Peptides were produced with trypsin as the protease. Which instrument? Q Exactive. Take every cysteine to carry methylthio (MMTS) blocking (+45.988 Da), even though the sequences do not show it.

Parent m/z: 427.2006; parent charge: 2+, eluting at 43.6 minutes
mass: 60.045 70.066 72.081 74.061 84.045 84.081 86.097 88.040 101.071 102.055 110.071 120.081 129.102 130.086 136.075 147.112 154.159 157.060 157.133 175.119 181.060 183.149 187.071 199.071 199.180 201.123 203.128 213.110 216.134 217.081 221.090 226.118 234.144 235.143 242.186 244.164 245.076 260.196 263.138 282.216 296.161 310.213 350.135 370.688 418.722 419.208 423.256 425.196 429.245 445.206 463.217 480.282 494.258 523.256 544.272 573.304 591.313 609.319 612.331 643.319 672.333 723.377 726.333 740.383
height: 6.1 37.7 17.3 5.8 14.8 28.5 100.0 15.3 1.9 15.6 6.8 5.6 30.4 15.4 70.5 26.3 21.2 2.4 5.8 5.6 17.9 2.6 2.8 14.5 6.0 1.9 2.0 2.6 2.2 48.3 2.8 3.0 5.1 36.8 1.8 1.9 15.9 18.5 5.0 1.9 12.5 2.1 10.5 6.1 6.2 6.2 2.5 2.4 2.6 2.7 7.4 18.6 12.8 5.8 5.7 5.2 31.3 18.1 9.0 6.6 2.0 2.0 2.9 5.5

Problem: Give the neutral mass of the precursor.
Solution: 852.387 Da, i.e. (m/z − 1.00728) × 2.

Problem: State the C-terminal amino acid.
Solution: Lysine, i.e. K.

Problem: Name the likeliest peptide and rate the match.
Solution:
#1 DEEGYLK | 0.98

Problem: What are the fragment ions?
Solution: Imm-E-H2O = 84.045 | Imm-K-NH3 = 84.081 | Imm-L/I = 86.097 | a1 = 88.040 | Imm-E = 102.055 | y1-H2O = 129.102 | y1-NH3 = 130.086 | Imm-Y = 136.075 | y1 = 147.112 | EG internal = 187.071 | a2 = 217.081 | GY internal = 221.090 | y2-H2O = 242.186 | b2 = 245.076 | y2 = 260.196 | y5-H2O 2+ = 296.161 | EGY internal = 350.135 | y3 = 423.256 | EGYL internal = 463.217 | y4 = 480.282 | y5-H2O = 591.313 | y5 = 609.319

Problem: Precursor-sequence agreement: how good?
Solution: Theoretical m/z 427.2005; mass error +0.2 ppm.

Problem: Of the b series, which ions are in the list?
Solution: b2.